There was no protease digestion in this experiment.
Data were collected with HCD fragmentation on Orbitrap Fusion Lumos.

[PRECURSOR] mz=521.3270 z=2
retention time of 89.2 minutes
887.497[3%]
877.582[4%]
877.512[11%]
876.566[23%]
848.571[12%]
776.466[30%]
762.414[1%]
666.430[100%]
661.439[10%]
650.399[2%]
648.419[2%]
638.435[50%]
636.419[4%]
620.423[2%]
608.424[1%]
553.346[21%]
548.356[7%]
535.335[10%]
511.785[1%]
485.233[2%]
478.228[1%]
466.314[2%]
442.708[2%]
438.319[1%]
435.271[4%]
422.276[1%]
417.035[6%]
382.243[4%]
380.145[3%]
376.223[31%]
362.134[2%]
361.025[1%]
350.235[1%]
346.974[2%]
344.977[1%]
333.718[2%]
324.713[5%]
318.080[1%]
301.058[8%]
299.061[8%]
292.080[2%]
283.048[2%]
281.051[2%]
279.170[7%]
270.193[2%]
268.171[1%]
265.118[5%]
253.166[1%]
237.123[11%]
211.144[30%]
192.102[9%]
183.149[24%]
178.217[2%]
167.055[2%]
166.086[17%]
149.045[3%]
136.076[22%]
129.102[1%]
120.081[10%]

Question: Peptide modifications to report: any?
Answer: None to report.

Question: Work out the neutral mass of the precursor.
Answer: In daltons, 1040.639, from (m/z − 1.00728) × 2.

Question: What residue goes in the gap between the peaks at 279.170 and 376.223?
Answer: The match is proline (P): gap 97.053, residue mass 97.053.

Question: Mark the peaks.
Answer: 120.081 imm(F), 166.086 y1, 183.149 LP-CO internal, 211.144 LP internal, 253.166 b2-NH3, 268.171 b5-H2O++, 270.193 b2, 279.170 y2, 324.713 b6-H2O++, 333.718 b6++, 376.223 y3, 382.243 b7++, 438.319 a4, 466.314 b4, 535.335 b5-H2O, 553.346 b5, 638.435 a6, 648.419 b6-H2O, 666.430 b6, 848.571 a8, 876.566 b8

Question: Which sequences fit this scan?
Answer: RLPVSIPLF
Probability correct: 0.99

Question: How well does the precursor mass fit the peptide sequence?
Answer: The expected m/z is 521.3264, making the error +1.1 ppm.

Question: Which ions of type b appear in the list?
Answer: b2, b4, b5, b6, b7 and b8.